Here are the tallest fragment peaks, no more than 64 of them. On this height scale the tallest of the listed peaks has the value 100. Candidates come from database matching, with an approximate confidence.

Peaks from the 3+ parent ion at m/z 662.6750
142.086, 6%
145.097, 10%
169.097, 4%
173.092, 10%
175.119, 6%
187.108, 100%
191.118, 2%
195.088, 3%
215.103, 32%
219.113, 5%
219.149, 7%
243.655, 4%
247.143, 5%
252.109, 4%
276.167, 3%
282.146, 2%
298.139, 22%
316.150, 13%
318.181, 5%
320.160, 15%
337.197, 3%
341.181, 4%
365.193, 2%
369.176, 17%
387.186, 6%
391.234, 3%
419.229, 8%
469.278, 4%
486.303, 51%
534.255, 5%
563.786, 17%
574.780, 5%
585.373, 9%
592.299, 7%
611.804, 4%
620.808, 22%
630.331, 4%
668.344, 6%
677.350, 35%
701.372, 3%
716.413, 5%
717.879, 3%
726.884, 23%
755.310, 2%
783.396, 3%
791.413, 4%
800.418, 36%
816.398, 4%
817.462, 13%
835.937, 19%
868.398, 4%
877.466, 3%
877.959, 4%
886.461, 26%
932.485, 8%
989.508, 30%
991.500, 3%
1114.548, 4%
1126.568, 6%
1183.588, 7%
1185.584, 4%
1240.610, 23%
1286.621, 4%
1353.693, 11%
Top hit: DVTAFVLGGHGDTMVPLTR
ID confidence: 0.99
Molecular formula: C87H140N24O27S
Precursor mass error: -0.4 ppm
Matched intensity: 91%
Backbone bonds with an ion: 16 of 18
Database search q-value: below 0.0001
From protein: Malate dehydrogenase (mdh, A1AZH9)
Taxon: Paracoccus denitrificans
Precursor neutral mass: 1985.003 Da
Assigned peaks:
142.086, 6% "unknown"
145.097, 10% "internal-TA-CO"
169.097, 4% "unknown"
173.092, 10% "internal-TA"
175.119, 6% "y(1)+"
187.108, 100% "a(2)+"
191.118, 2% "internal-AF-CO"
195.088, 3% "internal-GH"
215.103, 32% "b(2)+"
219.113, 5% "internal-AF"
219.149, 7% "internal-FV-CO"
243.655, 4% "y(4)++"
247.143, 5% "internal-FV"
252.109, 4% "internal-GGH"
276.167, 3% "y(2)+"
282.146, 2% "unknown"
298.139, 22% "b(3)-H2O+"
316.150, 13% "b(3)+"
318.181, 5% "internal-AFV"
320.160, 15% "internal-TAF"
337.197, 3% "unknown"
341.181, 4% "unknown"
365.193, 2% "internal-LGGH"
369.176, 17% "b(4)-H2O+"
387.186, 6% "b(4)+"
391.234, 3% "unknown"
419.229, 8% "internal-VTAF"
469.278, 4% "y(4)-NH3+"
486.303, 51% "y(4)+"
534.255, 5% "b(5)+"
563.786, 17% "y(10)++"
574.780, 5% "unknown"
585.373, 9% "y(5)+"
592.299, 7% "y(11)++"
611.804, 4% "y(12)-H2O++"
620.808, 22% "y(12)++"
630.331, 4% "unknown"
668.344, 6% "y(13)-H2O++"
677.350, 35% "y(13)++"
701.372, 3% "unknown"
716.413, 5% "y(6)+"
717.879, 3% "y(14)-H2O++"
726.884, 23% "y(14)++"
755.310, 2% "unknown"
783.396, 3% "unknown"
791.413, 4% "y(15)-H2O++"
800.418, 36% "y(15)++"
816.398, 4% "unknown"
817.462, 13% "y(7)+"
835.937, 19% "y(16)++"
868.398, 4% "unknown"
877.466, 3% "unknown"
877.959, 4% "unknown"
886.461, 26% "y(17)++"
932.485, 8% "y(8)+"
989.508, 30% "y(9)+"
991.500, 3% "unknown"
1114.548, 4% "unknown"
1126.568, 6% "y(10)+"
1183.588, 7% "y(11)+"
1185.584, 4% "unknown"
1240.610, 23% "y(12)+"
1286.621, 4% "unknown"
1353.693, 11% "y(13)+"

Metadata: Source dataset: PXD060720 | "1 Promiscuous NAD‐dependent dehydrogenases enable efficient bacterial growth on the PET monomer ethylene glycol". Sample: Paracoccus denitrificans SD1. Sample details: material: cells. The enzyme used for digestion was trypsin. MS/MS on Orbitrap Exploris 480, fragmentation by HCD.